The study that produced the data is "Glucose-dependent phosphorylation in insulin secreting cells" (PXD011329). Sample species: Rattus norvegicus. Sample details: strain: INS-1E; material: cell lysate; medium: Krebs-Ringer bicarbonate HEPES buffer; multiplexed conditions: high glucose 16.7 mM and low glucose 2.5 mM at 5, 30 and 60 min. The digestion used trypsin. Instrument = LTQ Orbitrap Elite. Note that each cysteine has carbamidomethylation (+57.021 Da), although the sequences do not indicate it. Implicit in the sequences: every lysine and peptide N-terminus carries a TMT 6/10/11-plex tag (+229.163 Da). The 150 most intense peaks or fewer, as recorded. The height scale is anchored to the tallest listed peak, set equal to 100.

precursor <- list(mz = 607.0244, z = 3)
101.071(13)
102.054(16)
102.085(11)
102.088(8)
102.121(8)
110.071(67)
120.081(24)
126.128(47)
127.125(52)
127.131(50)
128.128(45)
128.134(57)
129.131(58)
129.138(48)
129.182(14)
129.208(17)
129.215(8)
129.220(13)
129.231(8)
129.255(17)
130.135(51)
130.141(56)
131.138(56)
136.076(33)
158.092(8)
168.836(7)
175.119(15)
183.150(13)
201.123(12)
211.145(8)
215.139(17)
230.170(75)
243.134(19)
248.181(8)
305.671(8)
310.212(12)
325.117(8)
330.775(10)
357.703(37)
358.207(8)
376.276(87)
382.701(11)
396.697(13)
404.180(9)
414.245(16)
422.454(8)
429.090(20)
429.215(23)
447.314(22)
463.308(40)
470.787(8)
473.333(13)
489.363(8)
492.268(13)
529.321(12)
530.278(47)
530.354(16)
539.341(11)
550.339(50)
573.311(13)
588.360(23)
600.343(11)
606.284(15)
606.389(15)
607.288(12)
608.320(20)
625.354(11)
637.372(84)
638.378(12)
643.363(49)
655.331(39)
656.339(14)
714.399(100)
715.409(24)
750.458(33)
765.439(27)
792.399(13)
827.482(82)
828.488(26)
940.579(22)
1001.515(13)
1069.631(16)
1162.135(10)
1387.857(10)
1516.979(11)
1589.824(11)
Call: DANIALLELSSSK 99%
Mods: only the fixed ones; Bond coverage: 9 of 12; Species: Rattus norvegicus
Labelled peaks:
102.054 immonium E
126.128 tag reporter
127.125 tag reporter
127.131 tag reporter
128.128 tag reporter
128.134 tag reporter
129.131 tag reporter
129.138 tag reporter
130.135 tag reporter
130.141 tag reporter
131.138 tag reporter
201.123 internal LS
215.139 internal LE-CO
230.170 cleaved tag
243.134 internal LE
376.276 y(1)
463.308 y(2)
530.278 b(3)
550.339 y(3)
625.354 b(4)-H2O
637.372 y(4)
638.378 y(4) isotope
643.363 b(4)
714.399 b(5)
715.409 b(5) isotope
750.458 y(5)
827.482 b(6)
828.488 b(6) isotope